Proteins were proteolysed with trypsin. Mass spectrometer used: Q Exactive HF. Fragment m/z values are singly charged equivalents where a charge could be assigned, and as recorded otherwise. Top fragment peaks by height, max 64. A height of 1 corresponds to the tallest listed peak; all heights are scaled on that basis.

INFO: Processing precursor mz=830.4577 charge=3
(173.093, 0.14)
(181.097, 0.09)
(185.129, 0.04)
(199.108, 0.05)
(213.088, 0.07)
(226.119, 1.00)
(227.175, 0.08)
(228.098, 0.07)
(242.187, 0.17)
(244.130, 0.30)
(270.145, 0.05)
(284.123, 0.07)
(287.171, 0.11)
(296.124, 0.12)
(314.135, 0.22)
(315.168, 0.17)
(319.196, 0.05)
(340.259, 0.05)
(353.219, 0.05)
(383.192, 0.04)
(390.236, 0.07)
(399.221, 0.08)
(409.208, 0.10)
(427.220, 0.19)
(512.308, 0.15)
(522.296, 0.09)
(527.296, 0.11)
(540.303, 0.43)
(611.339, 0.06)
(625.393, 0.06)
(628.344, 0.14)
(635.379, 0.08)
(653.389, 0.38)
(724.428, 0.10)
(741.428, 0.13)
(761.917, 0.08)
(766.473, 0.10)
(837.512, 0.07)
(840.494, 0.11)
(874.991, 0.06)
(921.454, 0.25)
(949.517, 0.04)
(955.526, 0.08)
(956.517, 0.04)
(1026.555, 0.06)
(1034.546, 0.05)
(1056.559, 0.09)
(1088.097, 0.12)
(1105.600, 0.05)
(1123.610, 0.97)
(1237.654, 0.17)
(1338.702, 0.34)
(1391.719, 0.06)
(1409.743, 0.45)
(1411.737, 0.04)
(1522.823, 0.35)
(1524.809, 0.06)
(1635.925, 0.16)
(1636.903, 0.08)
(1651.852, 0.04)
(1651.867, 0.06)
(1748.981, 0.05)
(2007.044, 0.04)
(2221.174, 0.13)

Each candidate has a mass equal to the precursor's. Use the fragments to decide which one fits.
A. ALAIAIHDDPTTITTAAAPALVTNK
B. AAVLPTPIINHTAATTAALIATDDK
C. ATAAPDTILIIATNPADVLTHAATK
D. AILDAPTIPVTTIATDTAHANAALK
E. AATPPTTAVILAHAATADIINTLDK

The answer is C.

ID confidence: very strong, 99%
Ions assigned: 226.119 b3-H2O; 1123.610 y11; 1409.743 y14; 540.303 internal PDTIL; 653.389 internal PDTILI; 1522.823 y15; 1338.702 y13; 244.130 b3; 314.135 internal PDT; 427.220 internal PDTI; 1237.654 y12; 315.168 b4; 1635.925 y16; 173.093 b2; 628.344 y6; 741.428 y7; 296.124 internal PDT-H2O; 1088.097 y21^2; 287.171 a4; 840.494 y8; 527.296 y5; 227.175 internal IL; 955.526 y9; 399.221 internal ADVL; 761.917 y15^2; 213.088 internal PD; 284.123 internal APD; 390.236 y4; 874.991 y17^2; 1026.555 y10; 1391.719 y14-H2O; 340.259 internal ILI; 1748.981 y17; 1105.600 y11-H2O; 319.196 y3; 383.192 internal PADV; 185.129 internal IA